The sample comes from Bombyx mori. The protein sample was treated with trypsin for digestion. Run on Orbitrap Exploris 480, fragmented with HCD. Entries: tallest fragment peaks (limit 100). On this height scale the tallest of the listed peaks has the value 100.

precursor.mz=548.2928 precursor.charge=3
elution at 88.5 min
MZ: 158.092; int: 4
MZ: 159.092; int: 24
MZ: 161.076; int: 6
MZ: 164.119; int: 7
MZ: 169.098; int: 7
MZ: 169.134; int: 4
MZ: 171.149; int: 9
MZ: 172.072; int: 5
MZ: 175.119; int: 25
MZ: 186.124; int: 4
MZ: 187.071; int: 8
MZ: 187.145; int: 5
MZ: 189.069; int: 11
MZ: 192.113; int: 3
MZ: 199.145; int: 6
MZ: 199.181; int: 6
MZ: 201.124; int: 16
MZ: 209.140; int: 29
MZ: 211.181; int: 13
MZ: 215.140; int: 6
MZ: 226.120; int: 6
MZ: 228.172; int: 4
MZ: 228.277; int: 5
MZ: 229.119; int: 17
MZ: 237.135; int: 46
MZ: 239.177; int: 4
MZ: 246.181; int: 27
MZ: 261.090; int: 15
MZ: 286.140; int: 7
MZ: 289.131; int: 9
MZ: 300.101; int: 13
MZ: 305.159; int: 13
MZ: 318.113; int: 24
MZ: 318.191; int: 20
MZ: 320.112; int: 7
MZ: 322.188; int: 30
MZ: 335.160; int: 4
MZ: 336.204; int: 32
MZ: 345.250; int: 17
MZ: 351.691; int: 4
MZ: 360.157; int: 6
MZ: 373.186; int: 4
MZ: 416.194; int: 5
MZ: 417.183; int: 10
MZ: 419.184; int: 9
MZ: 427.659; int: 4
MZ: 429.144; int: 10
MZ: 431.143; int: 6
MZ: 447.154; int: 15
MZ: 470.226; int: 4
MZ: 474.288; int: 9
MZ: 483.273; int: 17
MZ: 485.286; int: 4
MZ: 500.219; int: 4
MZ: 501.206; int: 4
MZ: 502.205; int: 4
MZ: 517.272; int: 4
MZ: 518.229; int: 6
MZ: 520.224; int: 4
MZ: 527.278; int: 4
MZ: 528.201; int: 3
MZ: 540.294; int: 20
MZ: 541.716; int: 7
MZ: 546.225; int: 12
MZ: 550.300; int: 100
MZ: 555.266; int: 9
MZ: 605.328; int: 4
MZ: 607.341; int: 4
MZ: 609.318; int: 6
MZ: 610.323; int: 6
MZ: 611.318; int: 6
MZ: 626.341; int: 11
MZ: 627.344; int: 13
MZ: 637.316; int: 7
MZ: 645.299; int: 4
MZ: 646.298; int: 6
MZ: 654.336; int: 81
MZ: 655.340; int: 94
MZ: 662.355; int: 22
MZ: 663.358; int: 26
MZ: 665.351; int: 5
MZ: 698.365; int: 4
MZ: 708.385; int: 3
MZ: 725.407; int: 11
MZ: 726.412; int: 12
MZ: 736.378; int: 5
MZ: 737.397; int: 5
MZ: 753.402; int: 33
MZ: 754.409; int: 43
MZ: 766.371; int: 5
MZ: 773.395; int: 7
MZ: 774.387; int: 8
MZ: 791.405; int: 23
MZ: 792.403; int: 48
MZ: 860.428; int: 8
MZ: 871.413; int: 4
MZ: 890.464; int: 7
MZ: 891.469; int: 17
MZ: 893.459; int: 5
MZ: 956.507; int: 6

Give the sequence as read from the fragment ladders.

In neutral form, the 3+ precursor at m/z 548.2928 has a mass of 1641.857 Da.

y series from the C-terminal end, starting value H2O + H+ (19.018):
y2 246.181: +227.163 = a gap that may be K + V (this step gives no order)
y3 345.250: +99.069 = V
y4 474.288: +129.038 = E
y5 605.328: +131.040 = M
y6 662.355: +57.027 = G
y7 791.405: +129.050 = E
y8 890.464: +99.059 = V
Interval from the last y ion to the full peptide (MH+): 752.40 = a stretch that the mass alone does not identify

Reading from the N-terminal end, the b series starts at a proton (1.007):
b2 237.135: +236.128 = a gap that may be H + V (this step gives no order)
b3 336.204: +99.069 = V
b4 483.273: +147.069 = F
b5 540.294: +57.021 = G
b6 654.336: +114.042 = N
b7 753.402: +99.066 = V

So far the sequence reads [236.128]VFGNVVEGMEV[227.163], with masses in place of the unread parts.

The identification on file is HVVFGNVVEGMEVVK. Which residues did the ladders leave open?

236.128 = HV (calculated 236.127)
227.163 = VK (calculated 227.163)
Its calculated mass is 1641.855 Da, and the precursor gives 1641.857.

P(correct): 99%
What each peak is: 209.140 = a2; 228.172 = y2-H2O; 237.135 = b2; 246.181 = y2; 286.140 = internal VEG; 300.101 = internal EGM-H2O; 318.113 = internal EGM; 318.191 = b3-H2O; 336.204 = b3; 345.250 = y3; 360.157 = internal MEV; 417.183 = internal VEGM; 447.154 = internal EGME; 474.288 = y4; 483.273 = b4; 540.294 = b5; 605.328 = y5; 626.341 = a6; 637.316 = b6-NH3; 654.336 = b6; 662.355 = y6; 725.407 = a7; 736.378 = b7-NH3; 753.402 = b7; 791.405 = y7; 890.464 = y8